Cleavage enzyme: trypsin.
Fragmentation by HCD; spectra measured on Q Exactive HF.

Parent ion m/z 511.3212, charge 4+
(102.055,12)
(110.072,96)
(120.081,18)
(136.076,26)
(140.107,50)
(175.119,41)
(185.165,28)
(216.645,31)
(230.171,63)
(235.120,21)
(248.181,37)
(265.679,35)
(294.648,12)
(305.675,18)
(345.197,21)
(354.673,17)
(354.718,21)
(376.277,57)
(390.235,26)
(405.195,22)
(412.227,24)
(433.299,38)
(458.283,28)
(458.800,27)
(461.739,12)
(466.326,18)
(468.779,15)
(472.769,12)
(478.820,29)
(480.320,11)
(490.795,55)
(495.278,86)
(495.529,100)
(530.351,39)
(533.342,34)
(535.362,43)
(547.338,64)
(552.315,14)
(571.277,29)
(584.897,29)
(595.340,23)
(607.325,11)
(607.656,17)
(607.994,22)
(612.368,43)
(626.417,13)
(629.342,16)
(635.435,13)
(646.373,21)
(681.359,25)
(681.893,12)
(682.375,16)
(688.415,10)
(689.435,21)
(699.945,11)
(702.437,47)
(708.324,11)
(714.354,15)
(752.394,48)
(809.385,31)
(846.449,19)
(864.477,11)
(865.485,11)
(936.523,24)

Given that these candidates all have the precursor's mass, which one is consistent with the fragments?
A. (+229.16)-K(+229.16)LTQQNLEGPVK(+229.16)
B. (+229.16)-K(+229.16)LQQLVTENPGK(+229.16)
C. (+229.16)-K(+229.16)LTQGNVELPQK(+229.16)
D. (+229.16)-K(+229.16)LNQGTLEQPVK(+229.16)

The answer is B. In terms of matched b and y ions, the counts are 1 for A, 8 for B, 1 for C and 1 for D.

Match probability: 0.99
Labelled peaks: cleaved tag = 230.171; y_1 = 376.277; b_5++ = 535.362; y_3 = 530.351; y_2 = 433.299; y_3++ = 265.679; b_4++ = 478.820; b_6++ = 584.897; b_7-H2O++ = 626.417; Imm-E = 102.055; b_8++ = 699.945